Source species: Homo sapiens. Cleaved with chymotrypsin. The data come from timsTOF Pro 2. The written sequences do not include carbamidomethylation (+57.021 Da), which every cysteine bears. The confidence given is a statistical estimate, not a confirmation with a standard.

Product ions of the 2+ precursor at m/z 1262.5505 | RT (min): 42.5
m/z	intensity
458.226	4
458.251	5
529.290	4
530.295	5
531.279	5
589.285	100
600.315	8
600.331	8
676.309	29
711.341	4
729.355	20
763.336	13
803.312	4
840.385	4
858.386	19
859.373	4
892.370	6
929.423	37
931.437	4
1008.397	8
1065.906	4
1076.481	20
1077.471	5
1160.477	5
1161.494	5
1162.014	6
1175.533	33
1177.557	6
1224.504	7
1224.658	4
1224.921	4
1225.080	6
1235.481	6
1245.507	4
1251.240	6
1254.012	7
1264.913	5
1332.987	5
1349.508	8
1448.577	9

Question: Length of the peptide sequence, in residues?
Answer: 23 residues in total.

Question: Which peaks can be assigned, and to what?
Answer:
y5	589.285
b9	929.423
b11	1175.533
y6	676.309
b10	1076.481
b7	729.355
b8	858.386
y7	763.336
y13	1448.577
y12	1349.508
b6	600.315
parent-NH3++	1254.012
y11	1235.481
y8	892.370
b10 iso1	1077.471
b8-H2O	840.385
b4	458.226
b7-H2O	711.341

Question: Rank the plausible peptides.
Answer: SLEQAAEEAFVNDIDESSPGTEW (prob. 0.99)

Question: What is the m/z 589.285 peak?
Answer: You are looking at y5 at m/z 589.285, which corresponds to the last 5 residues (PGTEW), charge 1+.

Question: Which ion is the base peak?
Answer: The annotation at m/z 589.285 is y5, which stands for the last 5 residues (PGTEW), charge 1+.

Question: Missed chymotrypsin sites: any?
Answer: 2, after L2 and F10.

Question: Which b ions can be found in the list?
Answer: b4, b6, b7, b8, b9, b10 and b11.